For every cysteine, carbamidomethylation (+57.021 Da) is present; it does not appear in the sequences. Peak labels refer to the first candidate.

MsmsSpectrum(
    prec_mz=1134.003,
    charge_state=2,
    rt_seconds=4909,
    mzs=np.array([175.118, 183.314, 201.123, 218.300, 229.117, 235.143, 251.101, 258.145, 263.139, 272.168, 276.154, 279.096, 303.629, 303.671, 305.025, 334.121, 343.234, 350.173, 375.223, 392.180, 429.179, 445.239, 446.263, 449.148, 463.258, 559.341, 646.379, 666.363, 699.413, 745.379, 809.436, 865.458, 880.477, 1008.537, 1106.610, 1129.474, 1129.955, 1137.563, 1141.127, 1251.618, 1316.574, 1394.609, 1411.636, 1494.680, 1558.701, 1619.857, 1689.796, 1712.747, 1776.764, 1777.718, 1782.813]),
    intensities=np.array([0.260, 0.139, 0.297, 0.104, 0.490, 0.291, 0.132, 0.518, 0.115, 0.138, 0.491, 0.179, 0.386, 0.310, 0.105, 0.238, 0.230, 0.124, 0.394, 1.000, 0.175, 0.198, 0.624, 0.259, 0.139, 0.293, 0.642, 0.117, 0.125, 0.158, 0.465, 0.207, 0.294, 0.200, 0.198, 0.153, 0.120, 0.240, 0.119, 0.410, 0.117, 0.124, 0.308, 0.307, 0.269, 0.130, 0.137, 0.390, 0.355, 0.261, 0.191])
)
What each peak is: 276.154 y2; 375.223 y3; 446.263 y4; 559.341 y5; 646.379 y6; 809.436 y7; 880.477 y8; 1008.537 y9; 1137.563 y10; 1251.618 y11; 1411.636 y12; 1558.701 y13; 1776.764 y15; 229.117 b2; 392.180 b3; 258.145 y2-H2O; 1394.609 y12-NH3; 1494.680 y13-CH4SO; 1712.747 y15-CH4SO; 201.123 a2; 235.143 int. YV-CO; 251.101 int. YS; 263.139 int. YV; 279.096 int. DY
Peptide candidates:
  LDYVSMM(+15.99)CNEQAYSLAVEK (0.80)
  LDYVSM(+15.99)MCNEQAYSLAVEK (0.15)
From protein: NADH dehydrogenase [ubiquinone] iron-sulfur protein 2, mitochondrial (NDUFS2, O75306)
Protein positions: 139-157
Taxon: Homo sapiens

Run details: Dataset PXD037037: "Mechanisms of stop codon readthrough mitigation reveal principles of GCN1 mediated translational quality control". The study's record names Caenorhabditis elegans and Homo sapiens. Proteins were subjected to digestion with trypsin. The peptide ions were fragmented by HCD; the mass spectrometer was Q Exactive HF.